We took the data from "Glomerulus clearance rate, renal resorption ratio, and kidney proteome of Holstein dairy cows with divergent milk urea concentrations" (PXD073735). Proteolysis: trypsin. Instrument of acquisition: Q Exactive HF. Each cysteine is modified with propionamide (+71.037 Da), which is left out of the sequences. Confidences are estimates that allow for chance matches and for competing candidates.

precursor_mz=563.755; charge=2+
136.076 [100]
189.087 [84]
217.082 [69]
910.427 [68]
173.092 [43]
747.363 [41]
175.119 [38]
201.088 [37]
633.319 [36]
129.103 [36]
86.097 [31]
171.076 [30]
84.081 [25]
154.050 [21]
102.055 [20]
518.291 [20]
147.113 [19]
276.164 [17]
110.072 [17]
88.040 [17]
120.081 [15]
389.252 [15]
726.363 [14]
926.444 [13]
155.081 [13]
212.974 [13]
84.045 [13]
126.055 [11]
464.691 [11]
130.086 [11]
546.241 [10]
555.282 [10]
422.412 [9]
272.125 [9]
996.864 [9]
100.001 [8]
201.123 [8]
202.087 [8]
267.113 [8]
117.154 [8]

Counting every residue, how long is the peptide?
Length: 9 residues.

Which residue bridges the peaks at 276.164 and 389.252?
Spacing 113.088 -> leucine or isoleucine (L/I), residue mass 113.084.

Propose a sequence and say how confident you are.
1) SEYNDQ[+0.9840]LTR: secure, 99%

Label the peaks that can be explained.
E-H2O immonium = 84.045, L/I immonium = 86.097, D immonium = 88.040, E immonium = 102.055, Y immonium = 136.076, y1 = 175.119, a2 = 189.087, b2 = 217.082, y2 = 276.164, y3 = 389.252, y4 = 518.291, y5 = 633.319, y6 = 747.363, y7 = 910.427

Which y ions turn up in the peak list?
y1, y2, y3, y4, y5, y6 and y7.

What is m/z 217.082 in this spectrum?
The ion at m/z 217.082 is b2, corresponding to the first 2 residues (SE), charge 1+.

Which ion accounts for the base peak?
m/z 136.076 is labelled Y immonium, which refers to the immonium ion of tyrosine.

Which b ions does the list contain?
b2.